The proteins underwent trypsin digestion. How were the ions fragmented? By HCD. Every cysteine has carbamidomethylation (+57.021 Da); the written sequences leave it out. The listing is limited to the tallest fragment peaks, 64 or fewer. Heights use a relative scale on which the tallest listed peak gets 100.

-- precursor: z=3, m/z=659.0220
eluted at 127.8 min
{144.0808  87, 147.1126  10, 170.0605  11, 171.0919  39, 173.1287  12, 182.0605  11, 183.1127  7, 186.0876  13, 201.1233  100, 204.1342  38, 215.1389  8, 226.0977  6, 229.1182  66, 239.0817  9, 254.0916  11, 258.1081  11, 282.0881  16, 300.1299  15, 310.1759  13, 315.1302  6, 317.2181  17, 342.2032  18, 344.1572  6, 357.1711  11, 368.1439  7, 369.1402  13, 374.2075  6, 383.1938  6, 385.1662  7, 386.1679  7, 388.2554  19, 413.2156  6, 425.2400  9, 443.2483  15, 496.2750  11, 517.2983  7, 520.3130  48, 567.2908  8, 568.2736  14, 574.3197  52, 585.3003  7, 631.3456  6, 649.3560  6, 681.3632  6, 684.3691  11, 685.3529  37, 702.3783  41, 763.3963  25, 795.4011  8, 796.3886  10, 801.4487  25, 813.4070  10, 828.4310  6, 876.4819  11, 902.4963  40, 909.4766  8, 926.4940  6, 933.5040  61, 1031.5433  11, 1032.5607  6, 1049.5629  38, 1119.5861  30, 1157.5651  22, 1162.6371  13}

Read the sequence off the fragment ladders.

Taking the precursor at m/z 659.0220 with its charge of 3+, we get a neutral mass of 1974.044 Da.

y-ion series, C-terminus onward, starting at 19.018 (water plus a proton):
y1 147.1126: +128.0948 = K
y2 204.1342: +57.0216 = G
y3 317.2181: +113.0839 = L/I
y4 388.2554: +71.0373 = A
y5 517.2983: +129.0429 = E
y6 574.3197: +57.0214 = G
y7 702.3783: +128.0586 = Q
y8 801.4487: +99.0704 = V
y9 902.4963: +101.0476 = T
y10 1049.5629: +147.0666 = F
y11 1162.6371: +113.0742 = L/I
Taking the last y ion from MH+ leaves 812.41 = an unread stretch

The b ions, taken from the N-terminus, build up from a proton (1.007):
b2 229.1182: +228.1109 = a gap that may be D + L/I, or E + V, or M + P (this step gives no order)
b3 342.2032: +113.0850 = L/I
b4 443.2483: +101.0451 = T
b ion 685.3529: +242.1046 = a gap that may be N + Q (this step gives no order)
b ion 813.4070: +128.0541 = Q
b ion 926.4940: +113.0870 = L/I

These steps get as far as [gap 228.1109]LT[gap 242.1046]QLFTVQGEALGK, leaving the gaps open. Leu and Ile weigh the same, so both are written L.

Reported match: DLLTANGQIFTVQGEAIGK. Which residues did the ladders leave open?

Gap 228.1109 -> DL (228.111)
Gap 242.1046 -> ANG (242.102)
Calculated mass 1974.042 Da; observed 1974.044 Da.

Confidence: 0.99
Peak identities:
y1: 147.11
internal-AN: 186.09
a2: 201.12
y2: 204.13
internal-LT: 215.14
b2: 229.12
internal-GEA: 258.11
internal-NGQ: 300.13
internal-QGE: 315.13
y3: 317.22
b3: 342.20
internal-TANG: 344.16
internal-QGEA: 386.17
y4: 388.26
internal-NGQI: 413.22
b4-H2O: 425.24
b4: 443.25
b5-H2O: 496.28
y5: 517.30
y6: 574.32
y7-H2O: 684.37
b7: 685.35
y7: 702.38
b8-H2O: 795.40
b8-NH3: 796.39
y8: 801.45
b8: 813.41
y9: 902.50
b9: 926.49
y10-H2O: 1031.54
y10: 1049.56
y11: 1162.64